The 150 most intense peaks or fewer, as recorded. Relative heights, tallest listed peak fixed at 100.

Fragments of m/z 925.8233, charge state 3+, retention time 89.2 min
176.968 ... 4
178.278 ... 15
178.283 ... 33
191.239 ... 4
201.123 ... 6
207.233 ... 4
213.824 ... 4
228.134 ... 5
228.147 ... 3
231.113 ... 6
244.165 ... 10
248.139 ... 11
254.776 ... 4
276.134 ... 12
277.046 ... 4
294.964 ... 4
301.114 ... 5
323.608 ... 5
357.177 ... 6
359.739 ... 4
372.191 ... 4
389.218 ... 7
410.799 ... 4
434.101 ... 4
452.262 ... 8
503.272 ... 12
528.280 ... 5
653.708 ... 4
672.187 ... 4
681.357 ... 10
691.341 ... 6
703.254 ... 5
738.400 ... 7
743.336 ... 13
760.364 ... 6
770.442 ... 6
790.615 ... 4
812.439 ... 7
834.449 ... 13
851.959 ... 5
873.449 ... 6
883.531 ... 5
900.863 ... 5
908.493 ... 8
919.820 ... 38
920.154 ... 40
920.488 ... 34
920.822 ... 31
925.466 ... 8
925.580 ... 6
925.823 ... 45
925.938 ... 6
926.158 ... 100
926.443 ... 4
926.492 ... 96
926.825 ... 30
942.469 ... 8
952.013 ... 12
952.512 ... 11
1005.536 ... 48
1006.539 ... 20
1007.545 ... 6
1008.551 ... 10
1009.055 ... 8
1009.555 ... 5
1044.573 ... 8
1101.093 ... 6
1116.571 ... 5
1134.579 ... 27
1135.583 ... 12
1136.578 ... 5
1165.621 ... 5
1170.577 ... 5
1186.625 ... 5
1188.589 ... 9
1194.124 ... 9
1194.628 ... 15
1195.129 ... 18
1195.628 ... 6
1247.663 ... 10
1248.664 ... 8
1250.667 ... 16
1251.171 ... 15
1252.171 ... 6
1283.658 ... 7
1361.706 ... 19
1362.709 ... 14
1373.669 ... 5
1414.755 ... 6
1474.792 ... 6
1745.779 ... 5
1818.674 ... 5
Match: QFIGENALSIDLINIEPLDDLHAPK
Reliability: high
PTMs: none; Mass error: -0.4 ppm; Bonds covered: 15 of 24; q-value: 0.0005; Species: Bacillus subtilis; Order taken from the database: Q1-F2, N6-A7, S9-I10, P17-L21, H22-A23, P24-K25
Explained peaks: int. LS at 201.123; int. IN at 228.134; y2 at 244.165; a2 at 248.139; b2 at 276.134; int. GEN at 301.114; int. NIE at 357.177; b3-NH3 at 372.191; b3 at 389.218; y4 at 452.262; y9++ at 503.272; y12++ at 681.357; int. PLDDLH at 691.341; b7-NH3 at 743.336; b7 at 760.364; y15++ at 851.959; b8 at 873.449; parent-H2O+++ at 919.820; parent-H2O+++ 13C at 920.154; parent-H2O+++ 13C2 at 920.488; parent-H2O+++ 13C3 at 920.822; parent+++ at 925.823; parent+++ 13C at 926.158; parent+++ 13C2 at 926.492; parent+++ 13C3 at 926.825; b9-H2O at 942.469; y17++ at 952.013; y17++ 13C at 952.512; y9 at 1005.536; y9 13C at 1006.539; y9 13C2 at 1007.545; y18++ at 1008.551; y18++ 13C at 1009.055; y18++ 13C2 at 1009.555; y20++ at 1101.093; y10-H2O at 1116.571; y10 at 1134.579; y10 13C at 1135.583; y10 13C2 at 1136.578; y21++ at 1165.621; b11-H2O at 1170.577; b11 at 1188.589; y22++ at 1194.124; y22++ 13C at 1194.628; y22++ 13C2 at 1195.129; y22++ 13C3 at 1195.628; y11 at 1247.663; y11 13C at 1248.664; y23++ at 1250.667; y23++ 13C at 1251.171; b12-H2O at 1283.658; y12 at 1361.706; y12 13C at 1362.709; b13 at 1414.755; y13 at 1474.792

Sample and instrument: Derived from Bacillus subtilis subsp. subtilis str. 168. Conditions of this sample: strain: 168; material: cells, soluble proteome; treatment: in-cell crosslinking with DSSO; extract: crosslinked peptides enriched by cation exchange and size exclusion chromatography. Peptides were generated by digestion with trypsin. The data come from Orbitrap Fusion Lumos.